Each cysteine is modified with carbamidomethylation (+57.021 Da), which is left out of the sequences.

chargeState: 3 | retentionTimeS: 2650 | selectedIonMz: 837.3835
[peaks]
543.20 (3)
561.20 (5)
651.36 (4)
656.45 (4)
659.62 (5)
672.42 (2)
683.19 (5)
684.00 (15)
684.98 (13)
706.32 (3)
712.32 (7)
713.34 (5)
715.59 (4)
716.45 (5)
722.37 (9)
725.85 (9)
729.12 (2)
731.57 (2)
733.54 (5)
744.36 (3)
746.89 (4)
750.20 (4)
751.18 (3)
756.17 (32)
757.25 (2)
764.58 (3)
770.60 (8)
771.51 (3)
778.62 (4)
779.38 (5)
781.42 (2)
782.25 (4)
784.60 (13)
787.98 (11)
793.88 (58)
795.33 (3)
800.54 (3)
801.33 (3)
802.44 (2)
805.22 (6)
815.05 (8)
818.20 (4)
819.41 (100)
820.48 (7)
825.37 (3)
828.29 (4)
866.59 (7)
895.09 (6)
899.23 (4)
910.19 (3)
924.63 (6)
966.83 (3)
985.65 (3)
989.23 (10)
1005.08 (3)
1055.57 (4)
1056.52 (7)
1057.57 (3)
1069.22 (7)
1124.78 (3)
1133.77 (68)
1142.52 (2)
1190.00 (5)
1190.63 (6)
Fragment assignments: 1142.52 = y10+, 722.37 = b7+, 779.38 = b8+ +G, 989.23 = b20++, 1133.77 = b22++ +CE, 756.17 = b22+++, 793.88 = b23+++ +I
Suggested sequence: RGPEGPQGPP[Oxidation]GHQGPP[Oxidation]GPDECEIL - 0.55; alternatively RGPEGPQGPP[Oxidation]GHQGPPGP[Oxidation]DECEIL - 0.05
Neutral mass: 2509.129 Da

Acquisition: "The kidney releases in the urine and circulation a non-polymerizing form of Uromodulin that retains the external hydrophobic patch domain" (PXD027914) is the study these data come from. The biological source of the sample is Homo sapiens. Sample conditions: method: Orbitrap Fusion Lumos, chymotrypsin digest, CID. The enzyme used for digestion was chymotrypsin. How were the ions fragmented? By CID. Fragments were measured at unit resolution, so match them within 0.5 m/z.